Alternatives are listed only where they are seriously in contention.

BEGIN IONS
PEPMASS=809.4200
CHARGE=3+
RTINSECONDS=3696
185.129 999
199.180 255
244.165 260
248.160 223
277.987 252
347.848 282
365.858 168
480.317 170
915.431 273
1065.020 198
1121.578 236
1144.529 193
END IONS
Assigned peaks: 248.160 (y2 +TK) | 915.431 (y16++) | 1065.020 (y19++ +SLV) | 1121.578 (y20++ +L) | 185.129 (b2 +AL) | 480.317 (b5-H2O)
Best candidate: ALLSLVDTLHDSDINQDTNITK
Certainty: uncertain

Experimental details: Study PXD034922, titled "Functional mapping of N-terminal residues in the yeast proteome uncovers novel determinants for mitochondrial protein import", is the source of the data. Sample organism: Saccharomyces cerevisiae. The sample: strain: BY4741; material: cells; genotype: NAT3-protein A tagged; treatment: bait Nat3p (NatB); extract: IgG affinity purification of translating ribosomes (sel-TRAP). Enzymatic digestion was performed using trypsin. MS instrument: Q Exactive | fragmentation: HCD.